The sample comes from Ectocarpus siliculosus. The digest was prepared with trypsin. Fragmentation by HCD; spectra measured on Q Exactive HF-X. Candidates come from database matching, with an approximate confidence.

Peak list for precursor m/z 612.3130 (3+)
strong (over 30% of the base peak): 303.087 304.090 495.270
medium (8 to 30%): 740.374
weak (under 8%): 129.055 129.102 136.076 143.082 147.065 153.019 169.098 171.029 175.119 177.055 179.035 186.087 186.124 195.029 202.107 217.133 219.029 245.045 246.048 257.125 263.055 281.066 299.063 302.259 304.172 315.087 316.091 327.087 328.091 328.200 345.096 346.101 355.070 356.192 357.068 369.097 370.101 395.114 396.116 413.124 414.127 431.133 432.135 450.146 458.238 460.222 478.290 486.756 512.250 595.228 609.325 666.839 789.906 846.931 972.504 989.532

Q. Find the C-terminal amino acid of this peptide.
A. That is arginine (R).

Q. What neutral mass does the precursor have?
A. Computed: 1833.917 Da. Method: (m/z − 1.00728) × 3.

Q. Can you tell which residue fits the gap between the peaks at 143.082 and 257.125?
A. Observed difference: 114.043. Matching residue: asparagine (N). Residue mass: 114.043.

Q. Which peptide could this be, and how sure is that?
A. AANVFDIDPWLDRFR
P(correct): 99%

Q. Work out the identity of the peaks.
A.
495.270: y7++
740.374: y11++
257.125: b3
666.839: y10++
609.325: y9++
143.082: b2
478.290: y3
789.906: y12++
328.200: a4
846.931: y13++
175.119: y1
486.756: y7-NH3++
356.192: b4
972.504: y7-NH3
512.250: internal IDPW
989.532: y7

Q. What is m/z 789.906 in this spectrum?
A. At m/z 789.906 the ion is y12++, which denotes the last 12 residues (VFDIDPWLDRFR), charge 2+.

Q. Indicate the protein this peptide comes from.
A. Flavoprotein Monooxygenase (Esi_0104_0080, D7FH29), residues 941 to 955.

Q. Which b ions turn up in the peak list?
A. b2, b3 and b4.